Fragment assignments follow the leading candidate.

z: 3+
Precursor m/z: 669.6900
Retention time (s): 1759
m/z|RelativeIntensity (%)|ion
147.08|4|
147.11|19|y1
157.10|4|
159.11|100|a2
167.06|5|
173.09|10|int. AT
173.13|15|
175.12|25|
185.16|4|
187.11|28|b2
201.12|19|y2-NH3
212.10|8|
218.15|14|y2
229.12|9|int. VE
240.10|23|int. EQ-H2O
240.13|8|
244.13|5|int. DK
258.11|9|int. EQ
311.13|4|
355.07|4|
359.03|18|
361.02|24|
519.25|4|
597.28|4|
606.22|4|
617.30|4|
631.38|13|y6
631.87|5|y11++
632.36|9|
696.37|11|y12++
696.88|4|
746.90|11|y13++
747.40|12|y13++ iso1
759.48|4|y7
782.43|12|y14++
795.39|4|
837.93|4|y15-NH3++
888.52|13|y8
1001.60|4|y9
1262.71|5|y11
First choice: SVEQATENFLEKGDKIAK
Conf.: 90%
Elemental formula: C87H143N23O31 | Precursor error: +8.0 ppm | Backbone bonds with an ion: 11 of 17 | Organism: Homo sapiens | Neutral mass: 2006.048 Da

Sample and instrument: The biological source of the sample is Homo sapiens. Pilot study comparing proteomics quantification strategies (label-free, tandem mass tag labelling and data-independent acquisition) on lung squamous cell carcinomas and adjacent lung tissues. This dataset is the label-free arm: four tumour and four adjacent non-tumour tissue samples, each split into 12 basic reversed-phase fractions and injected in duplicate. The sample: material: lung tissue; clinical group: adjacent non-tumor lung; method: label-free LC-MS/MS, Q Exactive, basic reversed-phase fractionation; fraction: bRPLC fraction 01. Peptide fragmentation: HCD.